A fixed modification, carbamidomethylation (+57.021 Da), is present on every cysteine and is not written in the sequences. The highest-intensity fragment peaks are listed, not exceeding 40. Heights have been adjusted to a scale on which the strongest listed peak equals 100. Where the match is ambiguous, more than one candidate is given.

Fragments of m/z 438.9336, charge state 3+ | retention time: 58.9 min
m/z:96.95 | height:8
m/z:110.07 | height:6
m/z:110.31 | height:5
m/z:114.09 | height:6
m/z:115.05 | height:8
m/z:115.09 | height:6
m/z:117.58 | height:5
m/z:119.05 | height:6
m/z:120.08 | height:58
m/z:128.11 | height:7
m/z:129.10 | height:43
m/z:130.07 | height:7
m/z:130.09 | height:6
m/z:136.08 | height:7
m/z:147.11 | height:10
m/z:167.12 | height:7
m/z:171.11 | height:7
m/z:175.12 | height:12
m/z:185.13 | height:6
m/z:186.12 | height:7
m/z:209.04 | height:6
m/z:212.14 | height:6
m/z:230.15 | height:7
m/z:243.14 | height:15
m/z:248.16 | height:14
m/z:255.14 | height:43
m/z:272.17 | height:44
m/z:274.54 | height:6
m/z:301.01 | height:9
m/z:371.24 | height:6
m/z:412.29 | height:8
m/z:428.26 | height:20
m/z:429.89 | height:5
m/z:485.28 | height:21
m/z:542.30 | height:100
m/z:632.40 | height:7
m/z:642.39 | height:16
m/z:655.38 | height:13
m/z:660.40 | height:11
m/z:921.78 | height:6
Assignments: internal GG at 115.05, F immonium at 120.08, internal LG at 171.11, y1 at 175.12, y3++ at 186.12, y5++ at 243.14, y2-NH3 at 255.14, y2 at 272.17, y3 at 371.24, b4 at 412.29, y4 at 428.26, y5 at 485.28, y6 at 542.30, b6-H2O at 642.39, y7 at 655.38, b6 at 660.40
Sequence: KLGIFTIGGGVPR (99%)
Precursor error: -2.3 ppm
Explained intensity: 66%
Cleavages seen: 8 of 12
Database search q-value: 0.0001
Species: Nitrospira moscoviensis
Measured neutral mass: 1313.779 Da
Stretches of unproven order: K1-I4, F5-T6

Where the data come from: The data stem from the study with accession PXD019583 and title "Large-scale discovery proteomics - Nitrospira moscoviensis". Biological source: Nitrospira moscoviensis. Experimental condition: run type: fraction series; strain: M-1; genome: NZ_CP011801.1; material: cells; medium: NOB mineral salts medium with nitrite; setting: membrane bioreactor, steady state; extract: soluble protein fraction, high pH reversed-phase fractionated; fraction: high pH fraction 7. The digesting enzyme was trypsin. Measured on Q Exactive.